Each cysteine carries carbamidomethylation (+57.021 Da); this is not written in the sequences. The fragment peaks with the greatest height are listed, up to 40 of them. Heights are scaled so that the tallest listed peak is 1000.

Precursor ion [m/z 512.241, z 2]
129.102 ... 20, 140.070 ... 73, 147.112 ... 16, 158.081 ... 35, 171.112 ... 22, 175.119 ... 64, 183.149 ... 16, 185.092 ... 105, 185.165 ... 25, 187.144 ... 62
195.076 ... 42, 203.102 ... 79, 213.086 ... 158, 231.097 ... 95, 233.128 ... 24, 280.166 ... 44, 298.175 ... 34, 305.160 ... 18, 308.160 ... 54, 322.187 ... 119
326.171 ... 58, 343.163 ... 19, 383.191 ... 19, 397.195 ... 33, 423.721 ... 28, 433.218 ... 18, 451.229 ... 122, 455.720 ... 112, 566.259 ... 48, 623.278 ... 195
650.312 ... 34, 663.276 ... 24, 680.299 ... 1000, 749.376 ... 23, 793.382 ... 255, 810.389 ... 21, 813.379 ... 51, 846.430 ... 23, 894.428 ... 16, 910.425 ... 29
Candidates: {"ETIGGDEFR": "99%"}
Formula: C43H66N12O17
Calculated monoisotopic mass: 1022.4669 Da
Bond coverage: 8 of 8
Precursor neutral mass: 1022.467 Da
Residues the ladder does not order: none
Assigned peaks:
internal IG	171.112
y1+	175.119
a2+	203.102
b2-H2O+	213.086
b2+	231.097
y2-NH3+	305.160
y2+	322.187
b3-H2O+	326.171
internal IGGD	343.163
b4-H2O+	383.191
y7++	397.195
y3-H2O+	433.218
y3+	451.229
y4+	566.259
y5+	623.278
y6-NH3+	663.276
y6+	680.299
y7+	793.382
y8+	894.428

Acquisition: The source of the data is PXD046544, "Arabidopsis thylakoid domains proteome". The sample analysed here came from Arabidopsis thaliana. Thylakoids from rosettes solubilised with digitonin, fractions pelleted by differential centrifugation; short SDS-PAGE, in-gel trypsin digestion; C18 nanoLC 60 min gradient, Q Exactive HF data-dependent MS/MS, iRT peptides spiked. Conditions of this sample: strain: Col-0; genotype: wild type; material: thylakoid stroma lamellae fraction. The enzyme used for digestion was trypsin. MS/MS fragmentation: HCD.